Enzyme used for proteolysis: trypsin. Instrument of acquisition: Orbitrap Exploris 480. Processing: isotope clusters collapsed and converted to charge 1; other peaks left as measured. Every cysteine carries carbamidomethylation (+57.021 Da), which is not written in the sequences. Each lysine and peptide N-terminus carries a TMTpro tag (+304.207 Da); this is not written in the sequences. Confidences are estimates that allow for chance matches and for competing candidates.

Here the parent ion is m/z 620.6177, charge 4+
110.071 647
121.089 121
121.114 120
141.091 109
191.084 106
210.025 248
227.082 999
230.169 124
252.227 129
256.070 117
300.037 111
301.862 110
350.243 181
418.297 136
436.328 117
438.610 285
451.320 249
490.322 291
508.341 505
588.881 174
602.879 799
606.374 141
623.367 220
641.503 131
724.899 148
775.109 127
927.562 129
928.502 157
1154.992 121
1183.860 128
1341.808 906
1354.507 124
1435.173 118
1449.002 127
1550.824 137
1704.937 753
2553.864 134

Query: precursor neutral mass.
Computed: 2478.442 Da. Method: (m/z − 1.00728) × 4.

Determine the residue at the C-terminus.
Lysine [K].

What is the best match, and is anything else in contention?
IEKPGAHPLSFADGK [0.99]

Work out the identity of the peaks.
imm(H) = 110.071; b1 = 418.297; y1 = 451.320; b3^2 = 490.322; y2 = 508.341; b6^2 = 602.879; y3 = 623.367; y6 = 928.502; b7 = 1341.808

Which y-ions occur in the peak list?
y1, y2, y3 and y6.

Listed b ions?
b1, b3, b6 and b7.

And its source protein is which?
E3 ubiquitin-protein ligase UHRF (Uhrf2, A0ABK0LZ93), residues 310 to 324.

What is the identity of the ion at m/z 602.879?
That's b6^2 at m/z 602.879, in other words the first 6 residues (IEKPGA), charge 2+.